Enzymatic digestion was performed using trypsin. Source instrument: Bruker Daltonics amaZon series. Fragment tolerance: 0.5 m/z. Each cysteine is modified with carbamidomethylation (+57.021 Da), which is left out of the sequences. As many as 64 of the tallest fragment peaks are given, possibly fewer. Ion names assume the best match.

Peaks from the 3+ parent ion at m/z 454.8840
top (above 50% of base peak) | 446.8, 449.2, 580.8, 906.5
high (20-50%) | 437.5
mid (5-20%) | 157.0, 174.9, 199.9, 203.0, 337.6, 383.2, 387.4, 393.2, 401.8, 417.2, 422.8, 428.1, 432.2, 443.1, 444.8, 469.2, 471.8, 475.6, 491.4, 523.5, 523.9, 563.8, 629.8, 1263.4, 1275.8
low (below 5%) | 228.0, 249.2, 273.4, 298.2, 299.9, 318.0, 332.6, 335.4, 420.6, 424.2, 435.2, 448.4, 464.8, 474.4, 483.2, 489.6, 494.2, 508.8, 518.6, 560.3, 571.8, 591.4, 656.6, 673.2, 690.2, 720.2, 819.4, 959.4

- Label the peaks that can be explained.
  401.8 [y7 2+]; 523.5 [y9 2+]; 580.8 [y10 2+]; 1275.8 [y11]; 203.0 [b2]; 318.0 [b3]; 690.2 [b6]; 819.4 [b7]; 157.0 [y1-H2O]; 428.1 [b4-H2O]; 449.2 [prec-H2O 3+]

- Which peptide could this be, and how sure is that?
  SDDQDEEAIGKR [0.99]

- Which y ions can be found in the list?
  y7, y9, y10 and y11.

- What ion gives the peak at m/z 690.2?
  The peak at m/z 690.2 is the ion b6, which here means the first 6 residues (SDDQDE), charge 1+.

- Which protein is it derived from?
  Adenylate kinase (adk, A0A975BKU8), residues 163 to 174.